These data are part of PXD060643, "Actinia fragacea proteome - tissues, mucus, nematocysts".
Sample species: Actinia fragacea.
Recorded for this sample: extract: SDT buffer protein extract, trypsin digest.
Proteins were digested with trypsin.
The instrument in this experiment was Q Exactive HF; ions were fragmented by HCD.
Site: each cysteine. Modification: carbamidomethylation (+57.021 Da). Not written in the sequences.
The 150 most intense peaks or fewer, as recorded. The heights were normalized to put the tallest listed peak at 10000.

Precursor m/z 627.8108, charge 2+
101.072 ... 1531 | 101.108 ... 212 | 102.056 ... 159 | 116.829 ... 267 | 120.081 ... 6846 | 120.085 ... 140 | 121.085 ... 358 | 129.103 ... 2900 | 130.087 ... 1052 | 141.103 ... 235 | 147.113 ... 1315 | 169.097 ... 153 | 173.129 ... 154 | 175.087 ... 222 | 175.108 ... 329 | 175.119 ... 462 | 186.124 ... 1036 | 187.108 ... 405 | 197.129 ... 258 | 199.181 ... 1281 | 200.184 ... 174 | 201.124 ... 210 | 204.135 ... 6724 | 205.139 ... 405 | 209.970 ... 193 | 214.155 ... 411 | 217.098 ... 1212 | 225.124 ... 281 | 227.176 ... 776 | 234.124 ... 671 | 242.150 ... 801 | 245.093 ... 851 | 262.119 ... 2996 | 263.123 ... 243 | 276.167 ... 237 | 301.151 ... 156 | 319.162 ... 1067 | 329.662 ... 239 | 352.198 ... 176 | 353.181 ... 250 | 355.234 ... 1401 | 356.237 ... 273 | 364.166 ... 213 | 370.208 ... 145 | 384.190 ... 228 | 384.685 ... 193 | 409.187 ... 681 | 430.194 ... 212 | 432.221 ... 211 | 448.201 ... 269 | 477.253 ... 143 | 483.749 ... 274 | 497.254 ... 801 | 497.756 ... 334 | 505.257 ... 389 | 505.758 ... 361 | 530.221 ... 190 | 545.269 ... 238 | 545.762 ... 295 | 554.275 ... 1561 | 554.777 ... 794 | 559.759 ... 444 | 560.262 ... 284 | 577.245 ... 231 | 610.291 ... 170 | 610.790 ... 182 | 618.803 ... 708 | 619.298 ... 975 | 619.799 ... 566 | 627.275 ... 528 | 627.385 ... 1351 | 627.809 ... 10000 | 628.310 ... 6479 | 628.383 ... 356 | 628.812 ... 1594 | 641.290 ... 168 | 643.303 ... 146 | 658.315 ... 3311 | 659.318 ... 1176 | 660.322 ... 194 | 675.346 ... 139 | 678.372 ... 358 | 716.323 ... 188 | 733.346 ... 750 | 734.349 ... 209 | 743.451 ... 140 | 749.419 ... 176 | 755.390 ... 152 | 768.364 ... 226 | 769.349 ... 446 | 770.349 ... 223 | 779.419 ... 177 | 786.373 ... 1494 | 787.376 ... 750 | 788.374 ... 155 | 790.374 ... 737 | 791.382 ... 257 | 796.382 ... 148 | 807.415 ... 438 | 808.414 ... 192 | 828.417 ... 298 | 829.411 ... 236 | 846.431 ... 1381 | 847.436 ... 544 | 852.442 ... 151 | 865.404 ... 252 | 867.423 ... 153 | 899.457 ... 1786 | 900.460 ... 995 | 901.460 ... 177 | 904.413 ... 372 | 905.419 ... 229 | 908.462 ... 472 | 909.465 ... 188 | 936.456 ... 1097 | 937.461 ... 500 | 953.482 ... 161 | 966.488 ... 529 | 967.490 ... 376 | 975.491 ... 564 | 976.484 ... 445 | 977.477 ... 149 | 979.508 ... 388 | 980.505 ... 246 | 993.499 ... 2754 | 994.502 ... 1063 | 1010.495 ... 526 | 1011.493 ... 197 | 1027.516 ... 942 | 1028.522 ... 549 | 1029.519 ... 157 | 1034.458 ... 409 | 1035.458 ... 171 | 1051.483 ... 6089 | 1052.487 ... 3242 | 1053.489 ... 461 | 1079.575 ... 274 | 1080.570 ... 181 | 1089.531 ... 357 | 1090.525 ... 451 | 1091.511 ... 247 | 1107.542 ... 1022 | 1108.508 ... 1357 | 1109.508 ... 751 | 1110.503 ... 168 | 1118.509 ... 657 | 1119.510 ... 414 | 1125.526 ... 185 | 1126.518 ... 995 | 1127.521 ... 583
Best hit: FNFLREEDGK - 99%
Modifications: none
Calculated mass: 1253.6041 Da
Precursor error: +2.4 ppm
Explained intensity: 67%
Cleavages seen: 9 of 9
Fragment matches: 627.81 -> p(2+) | 120.08 -> imm F | 204.14 -> y2 | 628.31 -> p(2+) M+1 | 1051.48 -> b8 | 1052.49 -> b8 M+1 | 262.12 -> b2 | 129.10 -> y1-H2O | 993.50 -> y8 | 628.81 -> p(2+) M+2 | 554.28 -> y9(2+) | 846.43 -> y7 | 1108.51 -> b9 | 147.11 -> y1 | 936.46 -> b7 | 319.16 -> y3 | 994.50 -> y8 M+1 | 130.09 -> y1-NH3 | 186.12 -> y2-H2O | 1107.54 -> y9 | 619.30 -> p-NH3(2+) | 245.09 -> b2-NH3 | 497.25 -> y8(2+) | 554.78 -> y9(2+) M+1 | 1109.51 -> b9 M+1 | 733.35 -> y6 | 618.80 -> p-H2O(2+) | 409.19 -> b3 | 234.12 -> a2 | 619.80 -> p-NH3(2+) M+1 | 975.49 -> y8-H2O | 847.44 -> y7 M+1 | 937.46 -> b7 M+1 | 908.46 -> a7 | 1053.49 -> b8 M+2 | 1090.53 -> y9-NH3 | 807.42 -> b6 | 1034.46 -> b8-NH3 | 205.14 -> y2 M+1 | 187.11 -> y2-NH3 | 678.37 -> b5 | 121.09 -> imm F M+1 | 1089.53 -> y9-H2O | 497.76 -> y8(2+) M+1 | 828.42 -> y7-H2O | 545.76 -> y9-NH3(2+) | 448.20 -> y4 | 263.12 -> b2 M+1 | 545.27 -> y9-H2O(2+) | 829.41 -> y7-NH3 | 577.25 -> y5 | 101.11 -> imm K | 430.19 -> y4-H2O | 734.35 -> y6 M+1 | 808.41 -> b6 M+1 | 530.22 -> internal REED | 909.47 -> a7 M+1 | 716.32 -> y6-NH3 | 779.42 -> a6 | 1035.46 -> b8-NH3 M+1 | 1110.50 -> b9 M+2 | 102.06 -> imm E | 301.15 -> y3-H2O